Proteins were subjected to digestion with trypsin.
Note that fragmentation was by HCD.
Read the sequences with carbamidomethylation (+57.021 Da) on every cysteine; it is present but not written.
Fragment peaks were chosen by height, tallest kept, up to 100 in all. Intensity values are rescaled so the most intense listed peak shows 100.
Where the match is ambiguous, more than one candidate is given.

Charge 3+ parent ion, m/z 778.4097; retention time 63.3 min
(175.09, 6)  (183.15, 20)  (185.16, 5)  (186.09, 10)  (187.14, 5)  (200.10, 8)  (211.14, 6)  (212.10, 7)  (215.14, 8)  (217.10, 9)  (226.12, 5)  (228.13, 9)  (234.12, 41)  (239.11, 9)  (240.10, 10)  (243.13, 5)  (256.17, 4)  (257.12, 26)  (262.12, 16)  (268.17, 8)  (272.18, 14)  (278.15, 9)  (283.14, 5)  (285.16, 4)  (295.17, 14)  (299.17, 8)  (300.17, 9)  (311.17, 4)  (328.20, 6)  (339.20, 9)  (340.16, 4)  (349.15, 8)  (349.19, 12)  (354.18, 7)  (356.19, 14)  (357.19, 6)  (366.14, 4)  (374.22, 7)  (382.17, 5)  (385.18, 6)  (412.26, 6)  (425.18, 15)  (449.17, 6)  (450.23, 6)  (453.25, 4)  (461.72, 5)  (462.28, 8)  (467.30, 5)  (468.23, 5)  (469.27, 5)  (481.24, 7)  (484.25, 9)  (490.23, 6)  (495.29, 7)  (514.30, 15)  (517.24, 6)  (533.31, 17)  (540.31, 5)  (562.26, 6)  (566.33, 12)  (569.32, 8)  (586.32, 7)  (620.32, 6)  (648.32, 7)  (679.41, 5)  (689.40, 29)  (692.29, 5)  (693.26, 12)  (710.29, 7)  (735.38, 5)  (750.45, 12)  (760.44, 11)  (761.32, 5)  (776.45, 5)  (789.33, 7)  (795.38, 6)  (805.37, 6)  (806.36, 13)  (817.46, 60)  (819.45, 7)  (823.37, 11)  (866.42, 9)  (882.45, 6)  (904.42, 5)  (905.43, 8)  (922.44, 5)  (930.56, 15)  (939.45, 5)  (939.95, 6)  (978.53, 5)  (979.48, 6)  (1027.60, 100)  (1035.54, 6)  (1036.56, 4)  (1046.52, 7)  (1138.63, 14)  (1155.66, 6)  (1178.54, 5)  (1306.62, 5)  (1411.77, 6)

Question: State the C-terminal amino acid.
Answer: Residue: lysine (K).

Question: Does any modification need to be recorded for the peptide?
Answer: None.

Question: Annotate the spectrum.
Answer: y2 +MK at 278.15, y3 +A at 349.19, y5 +AL at 533.31, y7 +GV at 689.40, y8 +A at 760.44, y9 +G at 817.46, y10 +L at 930.56, y11 +P at 1027.60, y11^2 at 514.30, y12 +Q at 1155.66, y15 +GAQ at 1411.77, y22^2 at 1036.56, b2 +NF at 262.12, b3 +Y at 425.18, b7 at 710.29, b8 +I at 823.37, b9 +V at 922.44, b10 +G at 979.48, b13 +AQQ at 1306.62, y12-NH3 at 1138.63, b7-H2O at 692.29, b7-NH3 at 693.26, b8-H2O at 805.37, b8-NH3 at 806.36, b9-H2O at 904.42, b9-NH3 at 905.43, a2 at 234.12, a8 at 795.38, internal PL-CO at 183.15, internal GAG at 186.09, internal AQ at 200.10, internal PL at 211.14, internal QP at 226.12, internal VGA at 228.13, internal ALA at 256.17, internal QQ at 257.12, internal PLG at 268.17, internal NGI at 285.16, internal LGAG at 299.17, internal QPL at 339.20, internal QQP at 354.18, internal VGAQ at 356.19, internal GAQQ at 385.18, internal PLGAGV at 495.29

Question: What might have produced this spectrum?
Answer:
#1 NFYGGNGIVGAQQPLGAGVALAMK 0.99

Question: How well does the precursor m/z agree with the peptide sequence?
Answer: That is an error of +3.2 ppm, since the calculated m/z is 778.4072.